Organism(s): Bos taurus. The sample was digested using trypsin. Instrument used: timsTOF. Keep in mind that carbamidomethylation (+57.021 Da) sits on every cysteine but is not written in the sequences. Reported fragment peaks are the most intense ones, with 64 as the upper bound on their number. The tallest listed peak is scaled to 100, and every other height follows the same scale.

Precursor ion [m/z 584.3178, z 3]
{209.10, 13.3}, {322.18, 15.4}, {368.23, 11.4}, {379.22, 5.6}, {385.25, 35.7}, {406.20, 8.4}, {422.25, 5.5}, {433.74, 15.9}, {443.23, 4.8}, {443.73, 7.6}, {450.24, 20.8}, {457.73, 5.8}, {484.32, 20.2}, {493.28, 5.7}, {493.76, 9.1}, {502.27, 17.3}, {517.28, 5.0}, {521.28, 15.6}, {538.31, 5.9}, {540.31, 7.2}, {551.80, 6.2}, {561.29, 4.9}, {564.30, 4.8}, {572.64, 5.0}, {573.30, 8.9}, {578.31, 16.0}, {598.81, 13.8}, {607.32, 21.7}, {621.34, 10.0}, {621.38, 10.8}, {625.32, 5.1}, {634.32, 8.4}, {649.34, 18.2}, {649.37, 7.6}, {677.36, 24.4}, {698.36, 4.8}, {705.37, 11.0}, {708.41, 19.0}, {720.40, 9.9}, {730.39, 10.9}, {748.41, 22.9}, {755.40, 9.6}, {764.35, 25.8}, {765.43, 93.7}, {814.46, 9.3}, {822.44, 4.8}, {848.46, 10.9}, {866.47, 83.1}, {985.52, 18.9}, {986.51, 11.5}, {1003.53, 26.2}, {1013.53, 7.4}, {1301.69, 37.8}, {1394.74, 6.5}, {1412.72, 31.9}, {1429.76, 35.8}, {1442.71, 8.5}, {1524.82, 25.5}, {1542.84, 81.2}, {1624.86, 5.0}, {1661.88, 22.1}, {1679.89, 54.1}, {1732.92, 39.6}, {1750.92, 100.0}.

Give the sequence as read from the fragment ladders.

The 3+ precursor at m/z 584.3178 corresponds to a neutral mass of 1749.932 Da.

From a start of water plus a proton (19.018), the y ions read from the C-terminal end:
y(n) 385.25: +366.23 = a stretch of undetermined residues
y(n) 484.32: +99.07 = V
y(n) 621.38: +137.06 = H
y(n) 708.41: +87.03 = S
y(n) 765.43: +57.02 = G
y(n) 866.47: +101.04 = T
y(n) 1003.53: +137.06 = H
y(n) 1301.69: +298.16 = a stretch of undetermined residues
y(n) 1429.76: +128.07 = Q
y(n) 1542.84: +113.08 = L/I
y(n) 1679.89: +137.05 = H
The gap from the last y ion to the whole peptide (MH+) is 71.05, which corresponds to A

The b series goes from the N-terminus, and its starting value is a proton (1.007):
b2 209.10: +208.09 = a gap consistent with A + H
b3 322.18: +113.08 = L/I
b4 450.24: +128.06 = Q
b5 521.28: +71.04 = A
b6 649.34: +128.06 = Q
b7 748.41: +99.07 = V
b9 986.51: +238.10 = a gap consistent with H + T

Sequence with mass gaps: AHLQAQVHTGSHV[gap 366.23]. Read L as L or I.

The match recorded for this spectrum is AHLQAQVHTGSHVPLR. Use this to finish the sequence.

366.23 Da is PLR, whose residues add up to 366.238.
Calculated mass 1749.939 Da; observed 1749.932 Da.

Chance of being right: 0.99
Peak annotations: {"y3 +PLR": 385.25, "y4 +V": 484.32, "y5 +H": 621.38, "y6 +S": 708.41, "y7 +G": 765.43, "y8 +T": 866.47, "y8^2": 433.74, "y9 +H": 1003.53, "y9^2": 502.27, "y10^2 +V": 551.80, "y12 +AQ": 1301.69, "y13 +Q": 1429.76, "y14 +L": 1542.84, "y15 +H": 1679.89, "b2 +AH": 209.10, "b3 +L": 322.18, "b4 +Q": 450.24, "b5 +A": 521.28, "b6 +Q": 649.34, "b7 +V": 748.41, "b8^2 +H": 443.23, "b9 +T": 986.51, "b9^2": 493.76, "b12^2 +GSH": 634.32, "y3-NH3": 368.23, "y8-H2O": 848.46, "y9-H2O": 985.52, "y11-NH3^2": 607.32, "y13-NH3": 1412.72, "y14-H2O": 1524.82, "y15-H2O": 1661.88, "b7-H2O": 730.39, "a4": 422.25, "a6": 621.34, "precursor-H2O^3": 578.31, "precursor": 1750.92}